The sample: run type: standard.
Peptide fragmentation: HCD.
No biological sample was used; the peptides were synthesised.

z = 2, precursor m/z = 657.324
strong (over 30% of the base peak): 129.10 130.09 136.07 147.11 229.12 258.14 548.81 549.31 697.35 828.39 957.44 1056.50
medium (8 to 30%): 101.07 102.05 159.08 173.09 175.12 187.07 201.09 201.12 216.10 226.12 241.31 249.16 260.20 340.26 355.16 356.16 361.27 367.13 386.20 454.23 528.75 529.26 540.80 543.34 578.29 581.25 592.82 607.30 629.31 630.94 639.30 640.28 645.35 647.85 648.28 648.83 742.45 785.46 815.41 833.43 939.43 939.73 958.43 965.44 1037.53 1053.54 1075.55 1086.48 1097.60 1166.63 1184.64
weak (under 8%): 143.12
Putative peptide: TGVVEMKDSGYK (near certain, 99%)
Modifications: none
Share of listed intensity explained: 41%
Bond coverage: 7 of 11
Observed mass: 1312.633 Da
Residues whose order the peaks leave open: T1-G2, K7-D8, S9-Y11
Annotated peaks: [(147.11, "y1"), (454.23, "y4"), (697.35, "y6"), (828.39, "y7"), (957.44, "y8"), (1056.50, "y9"), (528.75, "y9++"), (578.29, "y10++"), (159.08, "b2"), (258.14, "b3"), (129.10, "y1-H2O"), (130.09, "y1-NH3"), (939.43, "y8-H2O"), (102.05, "imm. E"), (136.07, "imm. Y")]